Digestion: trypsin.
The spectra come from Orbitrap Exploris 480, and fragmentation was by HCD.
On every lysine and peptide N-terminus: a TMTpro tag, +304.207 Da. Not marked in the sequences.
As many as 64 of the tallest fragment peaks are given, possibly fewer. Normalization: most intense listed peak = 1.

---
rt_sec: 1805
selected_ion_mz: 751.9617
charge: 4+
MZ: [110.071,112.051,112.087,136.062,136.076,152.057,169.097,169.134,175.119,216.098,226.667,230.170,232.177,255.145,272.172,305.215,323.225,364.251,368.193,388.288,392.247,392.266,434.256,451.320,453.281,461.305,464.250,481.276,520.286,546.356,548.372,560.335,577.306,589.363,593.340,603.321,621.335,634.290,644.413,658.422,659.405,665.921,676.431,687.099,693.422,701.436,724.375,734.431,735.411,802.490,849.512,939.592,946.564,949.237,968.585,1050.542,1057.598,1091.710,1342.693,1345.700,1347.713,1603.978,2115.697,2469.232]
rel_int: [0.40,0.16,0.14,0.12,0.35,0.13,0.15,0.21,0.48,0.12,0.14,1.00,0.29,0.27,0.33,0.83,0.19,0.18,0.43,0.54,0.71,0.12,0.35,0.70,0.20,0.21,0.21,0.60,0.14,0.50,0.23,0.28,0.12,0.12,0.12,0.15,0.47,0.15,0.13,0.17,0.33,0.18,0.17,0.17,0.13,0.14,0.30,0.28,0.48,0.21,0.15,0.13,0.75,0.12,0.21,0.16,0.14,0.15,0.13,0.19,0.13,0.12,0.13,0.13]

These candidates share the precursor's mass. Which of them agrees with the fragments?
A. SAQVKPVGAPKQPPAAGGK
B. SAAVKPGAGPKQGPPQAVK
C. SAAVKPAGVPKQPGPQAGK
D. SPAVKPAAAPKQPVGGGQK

Chosen: D (SPAVKPAAAPKQPVGGGQK). Matching b and y ions: 2 for A, 2 for B, 2 for C and 15 for D.

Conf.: 0.99
Labelled peaks: 451.320 (y1 +K) | 693.422 (y4 +GGQ) | 849.512 (y6 +VG) | 946.564 (y7 +P) | 1603.978 (y10 +PKQ) | 802.490 (y10^2) | 392.247 (b1 +S) | 560.335 (b3 +PA) | 659.405 (b4 +V) | 1091.710 (b5 +K) | 546.356 (b5^2) | 665.921 (b8^2 +PAA) | 701.436 (b9^2 +A) | 644.413 (b11^3 +PK) | 687.099 (b12^3 +Q) | 1057.598 (y8-NH3) | 364.251 (a1) | 461.305 (a2) | 368.193 (int PVGGG) | 658.422 (int PKQ) | 305.215 (tag ion)